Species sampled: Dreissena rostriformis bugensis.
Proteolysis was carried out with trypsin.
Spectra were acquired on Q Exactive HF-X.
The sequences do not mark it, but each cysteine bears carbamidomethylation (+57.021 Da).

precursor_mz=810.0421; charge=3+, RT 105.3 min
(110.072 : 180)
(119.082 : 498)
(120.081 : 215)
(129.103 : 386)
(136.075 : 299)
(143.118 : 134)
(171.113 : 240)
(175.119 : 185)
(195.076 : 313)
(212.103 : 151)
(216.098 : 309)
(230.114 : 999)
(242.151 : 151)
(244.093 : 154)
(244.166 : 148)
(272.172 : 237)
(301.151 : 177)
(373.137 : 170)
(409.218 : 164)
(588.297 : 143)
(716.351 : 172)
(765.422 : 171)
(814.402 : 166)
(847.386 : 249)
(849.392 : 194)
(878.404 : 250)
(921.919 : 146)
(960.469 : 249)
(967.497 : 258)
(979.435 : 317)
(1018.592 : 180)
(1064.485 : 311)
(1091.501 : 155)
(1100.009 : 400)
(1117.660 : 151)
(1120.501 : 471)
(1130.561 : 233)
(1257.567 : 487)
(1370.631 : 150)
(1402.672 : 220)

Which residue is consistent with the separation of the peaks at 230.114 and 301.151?
A residue mass of 71.037, that of alanine (A), matches the observed gap of 71.037.

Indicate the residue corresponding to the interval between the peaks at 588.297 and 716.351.
Here the gap is 128.054, a match for glutamine (Q) with its residue mass of 128.059.

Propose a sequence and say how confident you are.
TQAGLDEQGGTIHCLMQMANPR (0.99)

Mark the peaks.
imm(H) = 110.072, internal GL-CO = 143.118, internal GL = 171.113, y1 = 175.119, b2-H2O = 212.103, internal GGT = 216.098, b2 = 230.114, internal AGL = 242.151, y2 = 272.172, b3 = 301.151, internal DEQ = 373.137, internal GTIH = 409.218, y5 = 588.297, y6 = 716.351, y7 = 847.386, y16 2+ = 921.919, y8 = 960.469, y17 2+ = 979.435, y19 2+ = 1064.485, y20-NH3 2+ = 1091.501, y20 2+ = 1100.009, y9 = 1120.501, y10 = 1257.567, y11 = 1370.631

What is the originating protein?
Golgi apparatus protein 1 (DPMN_176570, A0A9D4EBJ9, Dreissena polymorpha), residues 435 to 456.

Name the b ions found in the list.
b2 and b3.

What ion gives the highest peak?
m/z 230.114 is identified as b2, representing the first 2 residues (TQ), charge 1+.

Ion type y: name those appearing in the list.
y1, y2, y5, y6, y7, y8, y9, y10, y11, y16, y17, y19 and y20.